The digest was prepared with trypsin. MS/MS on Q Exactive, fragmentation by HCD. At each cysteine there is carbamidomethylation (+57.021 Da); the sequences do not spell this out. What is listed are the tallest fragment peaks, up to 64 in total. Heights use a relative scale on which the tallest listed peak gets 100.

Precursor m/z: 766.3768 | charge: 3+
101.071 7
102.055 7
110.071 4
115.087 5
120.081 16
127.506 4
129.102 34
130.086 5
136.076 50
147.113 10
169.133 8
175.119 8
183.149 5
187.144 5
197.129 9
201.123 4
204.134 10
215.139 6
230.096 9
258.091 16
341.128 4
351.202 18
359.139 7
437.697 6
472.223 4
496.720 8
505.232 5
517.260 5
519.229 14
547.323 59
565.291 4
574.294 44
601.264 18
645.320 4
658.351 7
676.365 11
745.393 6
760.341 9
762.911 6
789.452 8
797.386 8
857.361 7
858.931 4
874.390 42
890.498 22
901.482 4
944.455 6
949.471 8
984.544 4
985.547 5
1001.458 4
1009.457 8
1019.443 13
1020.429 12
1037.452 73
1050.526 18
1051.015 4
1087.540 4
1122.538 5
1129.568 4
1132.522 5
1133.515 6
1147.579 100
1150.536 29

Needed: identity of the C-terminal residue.
Lysine, symbol K.

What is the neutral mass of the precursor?
Result 2296.109 Da; calc: (m/z − 1.00728) × 3.

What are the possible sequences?
KSVSDQDNYIPCTLEPVFGK
Conf.: 99%
Alternatives: none

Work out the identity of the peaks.
101.071 (Imm-Q), 102.055 (Imm-E), 120.081 (Imm-F), 129.102 (y1-H2O), 130.086 (y1-NH3), 136.076 (Imm-Y), 147.113 (y1), 169.133 (internal PV-CO), 187.144 (internal TL-CO), 197.129 (internal PV), 204.134 (y2), 215.139 (internal TL), 230.096 (internal PC-CO), 258.091 (internal PC), 341.128 (internal PCT-H2O), 351.202 (y3), 359.139 (internal PCT), 437.697 (b8++), 472.223 (internal IPCT), 517.260 (b5), 519.229 (b9++), 547.323 (y5), 565.291 (y10-H2O++), 574.294 (y10++), 601.264 (internal PCTLE), 645.320 (b6), 658.351 (y6-H2O), 676.365 (y6), 760.341 (b7), 789.452 (y7), 857.361 (b8-NH3), 874.390 (b8), 890.498 (y8), 1009.457 (a9), 1019.443 (b9-H2O), 1020.429 (b9-NH3), 1037.452 (b9), 1050.526 (y9), 1122.538 (a10), 1129.568 (y10-H2O), 1132.522 (b10-H2O), 1133.515 (b10-NH3), 1147.579 (y10), 1150.536 (b10)

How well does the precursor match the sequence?
Using the theoretical m/z of 766.3755, one obtains an error of +1.7 ppm.

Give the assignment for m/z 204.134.
m/z: 204.134 | Ion: y2 | Description: the last 2 residues (GK), charge 1+

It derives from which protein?
Dysferlin (DYSF, O75923), residues 1610 to 1629.

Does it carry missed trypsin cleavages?
Missed cleavage count: 1; located after K1.